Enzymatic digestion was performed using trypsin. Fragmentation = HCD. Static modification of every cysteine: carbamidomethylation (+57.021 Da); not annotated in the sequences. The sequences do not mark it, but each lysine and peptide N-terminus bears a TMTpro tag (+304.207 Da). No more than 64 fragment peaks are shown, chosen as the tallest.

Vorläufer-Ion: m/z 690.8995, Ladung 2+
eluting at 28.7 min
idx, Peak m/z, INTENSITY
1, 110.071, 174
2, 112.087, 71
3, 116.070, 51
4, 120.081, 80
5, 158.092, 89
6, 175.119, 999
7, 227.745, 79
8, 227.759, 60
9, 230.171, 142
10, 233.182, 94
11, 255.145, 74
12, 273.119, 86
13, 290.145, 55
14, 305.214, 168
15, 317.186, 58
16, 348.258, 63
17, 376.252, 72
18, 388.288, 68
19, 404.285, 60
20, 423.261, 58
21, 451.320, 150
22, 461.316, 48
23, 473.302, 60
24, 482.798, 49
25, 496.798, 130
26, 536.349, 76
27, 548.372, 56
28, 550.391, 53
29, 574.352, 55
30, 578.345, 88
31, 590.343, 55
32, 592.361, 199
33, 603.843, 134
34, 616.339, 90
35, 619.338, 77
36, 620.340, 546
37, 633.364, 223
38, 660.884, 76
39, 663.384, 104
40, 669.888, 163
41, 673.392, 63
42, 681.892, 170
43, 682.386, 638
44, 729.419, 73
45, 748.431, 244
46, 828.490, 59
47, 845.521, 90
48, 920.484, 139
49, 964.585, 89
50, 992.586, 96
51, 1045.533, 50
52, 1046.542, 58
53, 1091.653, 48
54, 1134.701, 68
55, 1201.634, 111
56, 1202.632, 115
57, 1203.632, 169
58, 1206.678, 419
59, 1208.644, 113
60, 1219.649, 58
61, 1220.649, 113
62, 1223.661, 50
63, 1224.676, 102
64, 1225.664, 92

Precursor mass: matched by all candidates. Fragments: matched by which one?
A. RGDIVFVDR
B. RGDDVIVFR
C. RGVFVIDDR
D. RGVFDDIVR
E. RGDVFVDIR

The answer is A. Match counts for b and y ions: 13 for A, 7 for B, 7 for C, 5 for D and 7 for E.

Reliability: 98%
Fragment ions: 175.119 = y1, 682.386 = parent-NH3^2, 1206.678 = b8, 748.431 = y6, 633.364 = b3, 681.892 = parent-H2O^2, 305.214 = intact tag, 920.484 = y8, 603.843 = b8^2, 496.798 = b6^2, 992.586 = b6, 845.521 = b5, 616.339 = b3-NH3, 158.092 = y1-NH3, 964.585 = a6, 273.119 = y2-NH3, 120.081 = imm(F), 729.419 = b4-NH3, 112.087 = imm(R-NH3), 828.490 = b5-NH3, 423.261 = b5^2, 290.145 = y2, 1091.653 = b7, 461.316 = b1